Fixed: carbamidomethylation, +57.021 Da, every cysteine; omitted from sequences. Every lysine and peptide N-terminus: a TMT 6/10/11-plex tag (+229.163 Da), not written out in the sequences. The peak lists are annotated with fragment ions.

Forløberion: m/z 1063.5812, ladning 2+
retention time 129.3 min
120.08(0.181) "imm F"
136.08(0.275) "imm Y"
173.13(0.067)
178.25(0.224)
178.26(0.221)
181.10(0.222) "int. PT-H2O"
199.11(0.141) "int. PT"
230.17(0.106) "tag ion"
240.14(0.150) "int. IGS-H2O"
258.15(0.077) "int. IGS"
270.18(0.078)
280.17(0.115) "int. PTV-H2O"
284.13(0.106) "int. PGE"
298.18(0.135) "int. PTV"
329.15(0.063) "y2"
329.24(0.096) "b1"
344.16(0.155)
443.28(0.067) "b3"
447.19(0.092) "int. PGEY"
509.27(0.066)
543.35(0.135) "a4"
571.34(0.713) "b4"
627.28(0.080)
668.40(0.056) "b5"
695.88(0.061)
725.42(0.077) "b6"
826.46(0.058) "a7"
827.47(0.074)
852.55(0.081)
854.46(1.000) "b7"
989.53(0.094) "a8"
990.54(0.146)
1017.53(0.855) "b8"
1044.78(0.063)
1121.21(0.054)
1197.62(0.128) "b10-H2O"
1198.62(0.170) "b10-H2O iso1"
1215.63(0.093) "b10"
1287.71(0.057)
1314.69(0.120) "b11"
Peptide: VGGQPGEYPTVLIGSIFY [0.99]
Modified residues: only the fixed ones; Theoretical neutral mass: 2125.1298 Da; Precursor error: +8.5 ppm; Share of listed intensity explained: 79%; Cleavages seen: 10 of 17; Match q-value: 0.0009; From protein: [methyl-Co(III) glycine betaine-specific corrinoid protein]--tetrahydrofolate methyltransferase (mtgA, Q24SP6); Taxon: Desulfitobacterium hafniense; Order not shown by the fragments: P9-T10, L12-I16, F17-Y18

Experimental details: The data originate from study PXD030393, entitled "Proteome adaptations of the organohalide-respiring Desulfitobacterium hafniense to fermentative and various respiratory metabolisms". Organism of origin: Desulfitobacterium hafniense DCB-2. Experimental condition: strain: DCB-2; material: cells; extract: OFF-Gel peptide fraction; fraction: 01. The digesting enzyme was trypsin. Peptides were fragmented with HCD and the spectra were recorded on Orbitrap Fusion Lumos.